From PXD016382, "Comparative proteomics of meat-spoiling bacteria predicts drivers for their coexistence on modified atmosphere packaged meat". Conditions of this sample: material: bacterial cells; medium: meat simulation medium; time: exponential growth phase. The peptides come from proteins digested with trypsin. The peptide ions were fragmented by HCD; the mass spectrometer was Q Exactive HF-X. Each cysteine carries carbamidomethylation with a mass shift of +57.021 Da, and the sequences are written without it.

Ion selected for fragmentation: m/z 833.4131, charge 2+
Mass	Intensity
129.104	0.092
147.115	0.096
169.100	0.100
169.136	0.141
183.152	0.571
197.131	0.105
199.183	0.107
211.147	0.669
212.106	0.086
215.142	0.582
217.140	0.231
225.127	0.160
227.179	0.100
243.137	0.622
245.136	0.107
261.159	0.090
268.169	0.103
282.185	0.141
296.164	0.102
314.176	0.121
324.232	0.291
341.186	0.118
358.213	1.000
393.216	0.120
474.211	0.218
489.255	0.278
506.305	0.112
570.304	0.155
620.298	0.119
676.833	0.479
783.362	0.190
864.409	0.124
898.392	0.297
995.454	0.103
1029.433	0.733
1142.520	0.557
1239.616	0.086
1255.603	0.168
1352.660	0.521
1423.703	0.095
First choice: ELAPLIMDYMMPNK (probable, 90%)
Mods: none
Calculated mass: 1664.7976 Da
Precursor mass error: +8.4 ppm
Share of listed intensity explained: 91%
Cleavages seen: 12 of 13
From protein: D-alanine--D-alanyl carrier protein ligase (dltA, A0AAW9K4U0)
Precursor neutral mass: 1664.812 Da
Marked peaks:
* 147.115 = y1
* 261.159 = y2
* 358.213 = y3
* 489.255 = y4
* 620.298 = y5
* 783.362 = y6
* 898.392 = y7
* 1029.433 = y8
* 1142.520 = y9
* 1255.603 = y10
* 1352.660 = y11
* 676.833 = y11²⁺
* 1423.703 = y12
* 243.137 = b2
* 314.176 = b3
* 129.104 = y1-H2O
* 341.186 = y3-NH3
* 225.127 = b2-H2O
* 296.164 = b3-H2O
* 393.216 = b4-H2O
* 506.305 = b5-H2O
* 215.142 = a2
* 169.100 = int(AP)
* 183.152 = int(PL-CO)
* 199.183 = int(LI-CO)
* 211.147 = int(PL)
* 212.106 = int(PN)
* 217.140 = int(IM-CO)
* 227.179 = int(LI)
* 245.136 = int(IM)
* 282.185 = int(LAP)
* 324.232 = int(PLI)
* 570.304 = int(PLIMD)